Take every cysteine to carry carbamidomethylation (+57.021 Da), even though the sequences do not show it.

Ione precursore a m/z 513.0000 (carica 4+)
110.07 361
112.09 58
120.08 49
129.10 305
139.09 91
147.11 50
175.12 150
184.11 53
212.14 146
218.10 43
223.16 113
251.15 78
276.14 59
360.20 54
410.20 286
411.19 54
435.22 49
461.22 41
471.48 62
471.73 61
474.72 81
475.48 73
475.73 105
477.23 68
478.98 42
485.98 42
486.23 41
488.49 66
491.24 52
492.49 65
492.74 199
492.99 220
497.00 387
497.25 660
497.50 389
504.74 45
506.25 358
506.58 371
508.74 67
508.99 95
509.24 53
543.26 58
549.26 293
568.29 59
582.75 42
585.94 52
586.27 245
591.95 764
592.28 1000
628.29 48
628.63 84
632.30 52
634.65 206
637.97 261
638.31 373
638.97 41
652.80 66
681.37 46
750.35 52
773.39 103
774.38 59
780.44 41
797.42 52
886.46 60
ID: M(ox)KQEPVRSEEGRDMANR (prob. 90%)
Modified residues: oxidation on M1; Theoretical neutral mass: 2047.9528 Da; Share of listed intensity explained: 58%; Backbone bonds with an ion: 10 of 16; Organism: Homo sapiens; Precursor neutral mass: 2047.971 Da; Residues the ladder does not order: P5-R7, S8-E9, G11-D13, A15-N16
Assigned peaks: 175.12 y1, 360.20 y3, 491.24 y4, 410.20 y7^2+, 474.72 y8^2+, 582.75 y10^2+, 506.25 y13^3+, 549.26 y14^3+, 591.95 y15^3+, 634.65 y16^3+, 276.14 b2, 750.35 y13-17^2+, 212.14 b2-64, 497.00 precursor-64^4+, 508.74 precursor-17^4+, 112.09 imm(R-17), 497.25 precursor-64^4+ 13C, 497.50 precursor-64^4+ 13C2, 506.58 y13^3+ 13C, 508.99 precursor-17^4+ 13C, 509.24 precursor-17^4+ 13C2, 592.28 y15^3+ 13C

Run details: The sample material stems from Homo sapiens. Sample details: material: cells; extract: HLA class I bound peptides (immunoprecipitation); fraction: SCX fraction 3. Fragmentation | HCD.